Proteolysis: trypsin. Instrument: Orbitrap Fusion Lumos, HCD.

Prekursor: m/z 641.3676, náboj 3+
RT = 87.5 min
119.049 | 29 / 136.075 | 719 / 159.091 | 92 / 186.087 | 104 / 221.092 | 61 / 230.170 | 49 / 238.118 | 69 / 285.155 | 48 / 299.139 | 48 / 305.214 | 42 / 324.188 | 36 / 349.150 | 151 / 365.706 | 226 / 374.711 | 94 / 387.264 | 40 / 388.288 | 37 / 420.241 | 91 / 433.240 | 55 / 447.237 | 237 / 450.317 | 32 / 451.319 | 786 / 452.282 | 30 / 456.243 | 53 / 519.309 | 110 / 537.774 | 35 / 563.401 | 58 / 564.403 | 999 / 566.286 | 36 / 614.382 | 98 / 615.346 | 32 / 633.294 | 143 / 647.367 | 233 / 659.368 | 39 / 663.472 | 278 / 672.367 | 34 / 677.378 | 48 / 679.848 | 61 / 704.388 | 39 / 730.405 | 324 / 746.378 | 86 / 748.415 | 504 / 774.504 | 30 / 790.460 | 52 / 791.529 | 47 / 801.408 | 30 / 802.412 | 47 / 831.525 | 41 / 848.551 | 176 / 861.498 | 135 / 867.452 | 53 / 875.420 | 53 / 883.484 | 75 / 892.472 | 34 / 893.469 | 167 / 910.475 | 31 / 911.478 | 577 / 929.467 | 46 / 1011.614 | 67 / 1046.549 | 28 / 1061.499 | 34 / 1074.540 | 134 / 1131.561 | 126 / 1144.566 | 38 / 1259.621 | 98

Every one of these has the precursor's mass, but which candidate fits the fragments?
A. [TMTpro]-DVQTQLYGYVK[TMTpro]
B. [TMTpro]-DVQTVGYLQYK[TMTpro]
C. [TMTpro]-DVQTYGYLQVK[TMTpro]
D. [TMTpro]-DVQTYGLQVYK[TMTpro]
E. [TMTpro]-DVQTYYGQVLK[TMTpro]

E

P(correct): 0.99
Interpreted peaks: imm. Y = 136.075, int(GQ) = 186.087, int(YG) = 221.092, int(GQV) = 285.155, whole tag = 305.214, int(YGQ) = 349.150, b(1) = 420.241, y(1) = 451.319, b(2) = 519.309, y(2) = 564.403, b(3) = 647.367, y(3) = 663.472, b(4)-H2O = 730.405, b(4) = 748.415, y(4)-NH3 = 774.504, y(4) = 791.529, y(5)-NH3 = 831.525, y(5) = 848.551, a(5) = 883.484, b(5)-H2O = 893.469, b(5) = 911.478, y(6) = 1011.614, a(6) = 1046.549, b(6) = 1074.540, b(7) = 1131.561, b(8) = 1259.621